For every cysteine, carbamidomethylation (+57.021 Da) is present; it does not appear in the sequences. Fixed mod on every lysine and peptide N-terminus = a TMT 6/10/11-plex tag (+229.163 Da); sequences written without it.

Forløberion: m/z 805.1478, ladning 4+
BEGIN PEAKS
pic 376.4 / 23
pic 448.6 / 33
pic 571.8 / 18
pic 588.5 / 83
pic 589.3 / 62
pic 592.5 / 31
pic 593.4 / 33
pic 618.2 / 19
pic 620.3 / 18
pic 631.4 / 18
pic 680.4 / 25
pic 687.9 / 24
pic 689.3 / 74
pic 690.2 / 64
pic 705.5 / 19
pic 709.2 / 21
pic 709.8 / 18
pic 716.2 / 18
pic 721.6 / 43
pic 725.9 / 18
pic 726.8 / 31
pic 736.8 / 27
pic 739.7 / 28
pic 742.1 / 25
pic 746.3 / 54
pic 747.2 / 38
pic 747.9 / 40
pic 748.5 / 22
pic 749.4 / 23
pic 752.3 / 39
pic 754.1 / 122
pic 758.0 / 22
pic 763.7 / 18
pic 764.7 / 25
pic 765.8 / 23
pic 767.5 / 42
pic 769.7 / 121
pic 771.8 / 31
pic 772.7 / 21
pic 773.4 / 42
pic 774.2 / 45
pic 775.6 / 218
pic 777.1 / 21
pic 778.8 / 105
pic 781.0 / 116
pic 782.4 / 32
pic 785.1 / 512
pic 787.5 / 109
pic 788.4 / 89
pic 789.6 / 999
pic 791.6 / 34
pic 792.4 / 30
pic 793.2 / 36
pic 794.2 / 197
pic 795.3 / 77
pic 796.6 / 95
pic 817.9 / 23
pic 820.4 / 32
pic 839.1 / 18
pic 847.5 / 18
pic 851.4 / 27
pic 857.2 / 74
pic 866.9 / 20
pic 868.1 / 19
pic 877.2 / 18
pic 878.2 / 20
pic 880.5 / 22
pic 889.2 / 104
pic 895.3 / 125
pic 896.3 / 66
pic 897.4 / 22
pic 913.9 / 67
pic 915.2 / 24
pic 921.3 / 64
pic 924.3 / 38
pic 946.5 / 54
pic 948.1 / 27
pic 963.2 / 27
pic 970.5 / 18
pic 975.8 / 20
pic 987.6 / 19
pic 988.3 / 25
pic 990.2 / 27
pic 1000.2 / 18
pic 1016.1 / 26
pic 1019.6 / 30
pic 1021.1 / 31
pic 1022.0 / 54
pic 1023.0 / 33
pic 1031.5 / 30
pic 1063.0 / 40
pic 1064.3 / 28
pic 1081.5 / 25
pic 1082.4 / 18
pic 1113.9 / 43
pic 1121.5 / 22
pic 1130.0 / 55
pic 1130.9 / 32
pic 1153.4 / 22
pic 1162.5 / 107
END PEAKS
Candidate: FTNSDTPTSFNHM(ox)DSDKLSGLWSR, 99%
Formula: C134[13C]8H215N35[15N]2O46S; Monoisotopic mass: 3216.5552 Da; Share of listed intensity explained: 32%; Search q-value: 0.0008; Measured neutral mass: 3216.562 Da
Interpreted peaks:
mz,ion
588.5,y8++
889.2,y13++
794.2,b5
895.3,b6
789.6,b12++
781.0,b12-H2O++
1162.5,b9-H2O or y18++
795.3,b5 iso1
896.3,b6 iso1

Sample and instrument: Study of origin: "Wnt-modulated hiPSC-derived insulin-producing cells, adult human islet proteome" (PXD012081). In terms of species, the sample is from Homo sapiens. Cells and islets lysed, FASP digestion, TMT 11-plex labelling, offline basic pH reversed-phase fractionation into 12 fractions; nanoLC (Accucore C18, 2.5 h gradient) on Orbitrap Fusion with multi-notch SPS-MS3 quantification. Conditions of this sample: run type: fraction series; material: hiPSC-derived pancreatic endocrine cells and adult pancreatic islets (mixed in TMT pool); extract: basic pH reversed-phase peptide fraction. For digestion, trypsin was used. Note that the data were acquired on Orbitrap Fusion with CID fragmentation. Expect fragment mass errors of up to 0.5 m/z.